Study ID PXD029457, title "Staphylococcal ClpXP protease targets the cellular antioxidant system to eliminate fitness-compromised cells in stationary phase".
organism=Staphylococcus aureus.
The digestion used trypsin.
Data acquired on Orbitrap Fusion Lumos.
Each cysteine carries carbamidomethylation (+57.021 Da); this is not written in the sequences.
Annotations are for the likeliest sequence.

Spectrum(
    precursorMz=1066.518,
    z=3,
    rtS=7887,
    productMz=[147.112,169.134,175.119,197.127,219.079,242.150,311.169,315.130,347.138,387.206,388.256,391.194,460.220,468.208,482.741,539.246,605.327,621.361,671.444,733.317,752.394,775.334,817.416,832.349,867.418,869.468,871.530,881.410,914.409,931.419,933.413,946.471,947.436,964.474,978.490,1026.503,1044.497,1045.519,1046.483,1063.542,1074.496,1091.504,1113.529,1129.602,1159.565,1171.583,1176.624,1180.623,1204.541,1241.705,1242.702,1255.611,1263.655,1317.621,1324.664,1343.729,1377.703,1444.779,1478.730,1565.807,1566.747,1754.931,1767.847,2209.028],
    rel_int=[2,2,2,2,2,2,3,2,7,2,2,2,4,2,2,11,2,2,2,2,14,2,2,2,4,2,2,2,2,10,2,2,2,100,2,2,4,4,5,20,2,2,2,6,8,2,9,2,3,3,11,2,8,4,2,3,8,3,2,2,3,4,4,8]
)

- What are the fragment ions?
  int. VP-CO at 169.13, y1 at 175.12, int. VP at 197.13, b2 at 219.08, int. QL at 242.15, b3 at 347.14, int. LCL at 387.21, y3 at 391.19, b4 at 460.22, y8^2 at 482.74, y5 at 605.33, y6 at 752.39, b7 at 775.33, b8 at 832.35, y7 at 867.42, b9 at 931.42, y8-H2O at 946.47, y8-NH3 at 947.44, y8 at 964.47, b10-H2O at 1026.50, b10 at 1044.50, y9-H2O at 1045.52, y9 at 1063.54, y10 at 1176.62, b11 at 1204.54, y11 at 1263.66, b12 at 1317.62, y12 at 1377.70, y13 at 1478.73, y16 at 1767.85

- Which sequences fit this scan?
  #1 M(+15.99)AQLGEEGVLCLLSDSTNSLVPDFTLSER (confidence 99%)

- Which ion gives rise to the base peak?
  m/z 964.474 is due to y8, that is, the last 8 residues (PDFTLSER), charge 1+.